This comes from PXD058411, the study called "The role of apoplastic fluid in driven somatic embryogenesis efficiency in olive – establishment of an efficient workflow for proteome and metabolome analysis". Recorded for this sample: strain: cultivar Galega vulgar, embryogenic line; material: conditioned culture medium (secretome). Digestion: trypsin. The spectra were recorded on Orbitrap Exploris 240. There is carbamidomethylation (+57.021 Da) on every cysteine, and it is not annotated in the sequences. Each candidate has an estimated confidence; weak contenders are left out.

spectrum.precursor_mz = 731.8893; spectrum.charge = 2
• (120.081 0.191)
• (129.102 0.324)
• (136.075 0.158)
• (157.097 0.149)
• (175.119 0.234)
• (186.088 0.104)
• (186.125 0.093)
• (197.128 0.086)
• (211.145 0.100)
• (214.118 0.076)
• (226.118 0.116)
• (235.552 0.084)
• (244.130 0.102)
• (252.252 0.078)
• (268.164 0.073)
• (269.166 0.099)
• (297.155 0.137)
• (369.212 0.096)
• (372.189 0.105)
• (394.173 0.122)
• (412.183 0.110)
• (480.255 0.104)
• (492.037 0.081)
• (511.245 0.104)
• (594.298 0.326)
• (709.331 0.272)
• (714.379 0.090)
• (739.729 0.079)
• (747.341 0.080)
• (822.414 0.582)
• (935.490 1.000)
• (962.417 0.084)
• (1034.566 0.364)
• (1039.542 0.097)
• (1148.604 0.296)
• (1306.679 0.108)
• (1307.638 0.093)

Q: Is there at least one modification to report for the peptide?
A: No, there is none to report.

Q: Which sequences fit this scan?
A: GVSANVLLDNAAYR
Est. probability: 99%

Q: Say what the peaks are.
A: 935.490 = y8; 822.414 = y7; 1034.566 = y9; 594.298 = y5; 129.102 = a2; 1148.604 = y10; 709.331 = y6; 175.119 = y1; 136.075 = imm(Y); 157.097 = b2; 297.155 = b4-18; 226.118 = b3-18; 412.183 = b5-17; 1306.679 = y12; 372.189 = int. VSAN; 511.245 = b6-17; 480.255 = y4; 186.088 = int. AN; 244.130 = b3; 186.125 = int. NV-28; 214.118 = int. NV